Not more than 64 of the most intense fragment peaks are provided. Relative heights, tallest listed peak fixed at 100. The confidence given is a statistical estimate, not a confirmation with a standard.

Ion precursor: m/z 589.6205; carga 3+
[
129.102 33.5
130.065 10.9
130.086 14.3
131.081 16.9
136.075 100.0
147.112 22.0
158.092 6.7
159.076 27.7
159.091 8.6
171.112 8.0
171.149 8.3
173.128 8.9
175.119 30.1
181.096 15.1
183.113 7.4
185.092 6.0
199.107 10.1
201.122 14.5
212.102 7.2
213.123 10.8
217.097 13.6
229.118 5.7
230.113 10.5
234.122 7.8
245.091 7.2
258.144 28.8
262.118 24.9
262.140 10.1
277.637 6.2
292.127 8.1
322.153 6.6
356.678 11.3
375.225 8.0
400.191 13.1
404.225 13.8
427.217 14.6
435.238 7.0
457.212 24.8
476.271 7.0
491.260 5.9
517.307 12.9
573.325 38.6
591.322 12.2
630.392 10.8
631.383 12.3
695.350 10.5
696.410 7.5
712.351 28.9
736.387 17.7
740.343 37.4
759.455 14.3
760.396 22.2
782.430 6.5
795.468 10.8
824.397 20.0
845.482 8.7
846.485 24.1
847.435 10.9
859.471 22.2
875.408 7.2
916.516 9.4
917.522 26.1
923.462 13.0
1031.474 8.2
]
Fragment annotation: 129.102 is y1-18, 130.086 is y1-17, 136.075 is imm Y, 147.112 is y1, 159.091 is imm W, 262.140 is y2, 277.637 is b6^2, 375.225 is y3, 400.191 is b4, 427.217 is int. PTID, 457.212 is b5, 476.271 is y4, 573.325 is y5, 712.351 is a7, 736.387 is y6, 740.343 is b7, 847.435 is y7-17, 1031.474 is b9
Suggested sequence: ARGDGPWYQYPTIDK [99%]
Mass error: -1.5 ppm
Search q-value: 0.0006
Protein: NADH dehydrogenase [ubiquinone] 1 beta subcomplex subunit 5, mitochondrial (NDUFB5, A0A8D0U647)
Order not shown by the fragments: A1-D4, Y8-Q9
Another precursor seems to contribute: FNASQLITQR [z=2] - 175.119 is y1, 262.118 is b2, 404.225 is y3, 517.307 is y4, 630.392 is y5, 845.482 is y7, 916.516 is y8

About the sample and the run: Taxon: Sus scrofa domesticus. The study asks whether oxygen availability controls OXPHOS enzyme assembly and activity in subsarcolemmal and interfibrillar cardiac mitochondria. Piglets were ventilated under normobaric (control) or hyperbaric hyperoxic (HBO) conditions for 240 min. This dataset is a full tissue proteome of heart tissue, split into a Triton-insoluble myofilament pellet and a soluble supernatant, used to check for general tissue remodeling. Conditions of this sample: material: heart tissue (left ventricle); treatment: control (normobaric ventilation); extract: Triton X-100 soluble supernatant. Proteolysis was carried out with trypsin. Instrument: Q Exactive (fragmentation by HCD).